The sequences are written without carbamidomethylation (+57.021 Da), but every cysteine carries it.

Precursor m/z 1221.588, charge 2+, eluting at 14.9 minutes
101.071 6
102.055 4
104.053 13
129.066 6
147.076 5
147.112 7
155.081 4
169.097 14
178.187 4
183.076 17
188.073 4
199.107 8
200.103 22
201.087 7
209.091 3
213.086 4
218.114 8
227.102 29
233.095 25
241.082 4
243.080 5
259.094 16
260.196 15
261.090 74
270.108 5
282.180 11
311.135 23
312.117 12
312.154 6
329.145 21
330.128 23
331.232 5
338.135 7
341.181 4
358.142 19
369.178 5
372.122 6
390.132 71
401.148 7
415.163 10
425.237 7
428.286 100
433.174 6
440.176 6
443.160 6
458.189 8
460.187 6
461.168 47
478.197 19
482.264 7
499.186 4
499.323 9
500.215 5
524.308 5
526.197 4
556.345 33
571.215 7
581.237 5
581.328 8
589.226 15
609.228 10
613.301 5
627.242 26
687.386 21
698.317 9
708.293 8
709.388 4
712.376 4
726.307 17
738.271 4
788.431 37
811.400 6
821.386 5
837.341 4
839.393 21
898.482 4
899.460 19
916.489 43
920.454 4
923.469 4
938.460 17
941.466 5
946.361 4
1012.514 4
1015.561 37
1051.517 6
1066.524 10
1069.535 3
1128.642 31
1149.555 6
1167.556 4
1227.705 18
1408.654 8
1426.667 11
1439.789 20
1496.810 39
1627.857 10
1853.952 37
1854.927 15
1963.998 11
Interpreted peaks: y4 (428.286), b2 (261.090), b3 (390.132), b4 (461.168), y9 (916.489), y15 (1496.810), y10 (1015.561), y18 (1853.952), y8 (788.431), y6 (556.345), y11 (1128.642), PE internal (227.102), PEMGPD internal (627.242), a2 (233.095), EEA internal (330.128), EAQ-H2O internal (311.135), AQ internal (200.103), y7 (687.386), EAQ internal (329.145), y14 (1439.789), y9-NH3 (899.460), PEM internal (358.142), y12 (1227.705), EA-H2O internal (183.076), EE internal (259.094), b5 (589.226), y2 (260.196), AP internal (169.097), M immonium (104.053), EEA-H2O internal (312.117), y19-H2O (1963.998), PAL internal (282.180), PEMG internal (415.163), y16 (1627.857), y5 (499.323), EEAQ internal (458.189), PE-CO internal (199.107), MGPD internal (401.148), EA internal (201.087), PDVL internal (425.237), y1 (147.112), b5-H2O (571.215), a4 (433.174), GA internal (129.066), b3-H2O (372.122), Q immonium (101.071), PDV internal (312.154), b4-H2O (443.160), PDVLV internal (524.308), GPD internal (270.108), b2-H2O (243.080), y3 (331.232), GPDV internal (369.178), b8 (946.361), EE-H2O internal (241.082), PD internal (213.086), GP internal (155.081), E immonium (102.055), y9-H2O (898.482), PE-H2O internal (209.091)
Sequences that fit: {"MEEAQPEMGPDVLVQTMGAPALK": "99%"}
Modified residues: none
Cleavages seen: 19 of 22
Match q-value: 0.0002
Neutral mass: 2441.161 Da
Order not fixed by the main ion series: M1-E2, P6-E7, P10-D11

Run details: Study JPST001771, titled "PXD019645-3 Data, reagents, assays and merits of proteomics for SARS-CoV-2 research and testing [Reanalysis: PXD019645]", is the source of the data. Sample details: material: cells. The peptides come from proteins digested with trypsin. MS used: Orbitrap Fusion Lumos.